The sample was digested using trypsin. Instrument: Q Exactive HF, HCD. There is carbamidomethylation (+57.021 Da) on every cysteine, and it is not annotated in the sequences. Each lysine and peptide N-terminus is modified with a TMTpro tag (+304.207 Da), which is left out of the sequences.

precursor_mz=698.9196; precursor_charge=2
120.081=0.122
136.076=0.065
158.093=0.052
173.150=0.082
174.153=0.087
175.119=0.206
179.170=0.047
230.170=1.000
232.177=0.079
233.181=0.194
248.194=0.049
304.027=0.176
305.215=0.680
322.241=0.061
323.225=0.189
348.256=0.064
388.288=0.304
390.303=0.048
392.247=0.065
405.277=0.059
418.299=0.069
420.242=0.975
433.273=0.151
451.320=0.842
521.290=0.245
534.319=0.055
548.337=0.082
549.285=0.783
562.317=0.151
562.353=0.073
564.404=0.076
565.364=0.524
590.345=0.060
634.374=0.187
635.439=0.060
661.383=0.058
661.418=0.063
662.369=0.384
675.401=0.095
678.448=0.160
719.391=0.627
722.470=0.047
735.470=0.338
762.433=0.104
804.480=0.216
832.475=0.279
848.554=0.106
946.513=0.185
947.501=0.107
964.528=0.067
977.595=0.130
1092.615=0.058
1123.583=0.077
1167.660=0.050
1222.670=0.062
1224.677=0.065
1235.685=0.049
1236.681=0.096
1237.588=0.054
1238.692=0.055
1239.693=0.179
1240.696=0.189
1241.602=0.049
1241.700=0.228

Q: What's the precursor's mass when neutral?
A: Evaluating 2 × (m/z − 1.00728) gives 1395.825 Da.

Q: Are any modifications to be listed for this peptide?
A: No.

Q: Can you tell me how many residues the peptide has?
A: 7 residues in total.

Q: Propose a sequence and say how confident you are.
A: DELGLNK 0.99

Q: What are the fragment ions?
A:
451.320 → y1
565.364 → y2
678.448 → y3
735.470 → y4
848.554 → y5
977.595 → y6
420.242 → b1
549.285 → b2
662.369 → b3
719.391 → b4
832.475 → b5
946.513 → b6
548.337 → y2-NH3
661.418 → y3-NH3
392.247 → a1
521.290 → a2
634.374 → a3
804.480 → a5
305.215 → tag ion

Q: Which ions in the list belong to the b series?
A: b1, b2, b3, b4, b5 and b6.

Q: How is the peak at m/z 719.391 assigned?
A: m/z 719.391 is identified as b4, representing the first 4 residues (DELG), charge 1+.